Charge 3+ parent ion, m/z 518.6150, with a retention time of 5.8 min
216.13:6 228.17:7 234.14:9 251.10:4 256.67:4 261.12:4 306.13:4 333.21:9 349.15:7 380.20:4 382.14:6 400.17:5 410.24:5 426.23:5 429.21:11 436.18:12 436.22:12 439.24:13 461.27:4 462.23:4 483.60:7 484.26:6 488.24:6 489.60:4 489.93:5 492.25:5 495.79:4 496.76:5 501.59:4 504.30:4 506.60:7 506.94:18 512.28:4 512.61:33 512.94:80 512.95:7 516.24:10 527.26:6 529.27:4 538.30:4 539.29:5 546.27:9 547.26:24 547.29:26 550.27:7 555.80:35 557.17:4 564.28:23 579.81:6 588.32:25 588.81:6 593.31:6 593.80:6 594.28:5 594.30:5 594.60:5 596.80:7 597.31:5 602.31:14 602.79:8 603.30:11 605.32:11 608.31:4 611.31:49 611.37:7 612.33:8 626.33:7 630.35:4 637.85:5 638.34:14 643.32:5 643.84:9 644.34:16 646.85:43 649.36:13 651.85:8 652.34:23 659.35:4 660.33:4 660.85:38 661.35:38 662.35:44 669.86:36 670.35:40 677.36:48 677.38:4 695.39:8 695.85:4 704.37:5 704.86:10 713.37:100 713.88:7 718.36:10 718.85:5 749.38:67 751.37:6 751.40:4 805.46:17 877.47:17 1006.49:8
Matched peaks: b(2) (216.13); internal-VK (228.17); y(2) (234.14); y(3) (333.21); internal-YGQ (349.15); internal-SYGQ (436.18); b(4) (436.22); y(9)^2+ (439.24); y(4) (461.27); y(10)^2+ (495.79); precursor-H2O^3+ (512.61); precursor-NH3^3+ (512.94); b(5)-H2O (546.27); b(5)-NH3 (547.26); b(11)^2+ (547.29); b(5) (564.28); y(12)-NH3^2+ (579.81); y(12)^2+ (588.32); b(12)-H2O^2+ (602.31); b(12)-NH3^2+ (602.79); b(12)-NH3^2+ isotope (603.30); y(6) (605.32); b(12)^2+ (611.31); y(7)-H2O (644.34); a(6) (649.36); b(13)-H2O^2+ (651.85); b(13)-NH3^2+ (652.34); b(6)-H2O (659.35); b(6)-NH3 (660.33); b(13)^2+ (660.85); y(13)-NH3^2+ (661.35); y(7) (662.35); y(13)^2+ (669.86); y(13)^2+ isotope (670.35); b(6) (677.36); y(14)-H2O^2+ (704.37); y(14)-NH3^2+ (704.86); y(14)^2+ (713.37); y(8) (749.38); b(7) (805.46); y(9) (877.47)
Proposed peptide: KSYGQLKSGGSQVKS
ID confidence: high, 99%
Also possible: n/a
PTMs: none; Formula: C66H112N20O23; Calculated mass: 1552.8209 Da; Bonds covered: 12 of 14

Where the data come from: The origin of the sample is Mus musculus. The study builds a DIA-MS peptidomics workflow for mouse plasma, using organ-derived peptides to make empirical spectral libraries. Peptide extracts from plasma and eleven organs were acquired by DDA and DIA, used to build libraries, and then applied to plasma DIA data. Sample conditions: material: muscle; extract: endogenous peptide extract. The peptides went into the measurement without being digested by a protease. Spectrometer: timsTOF HT.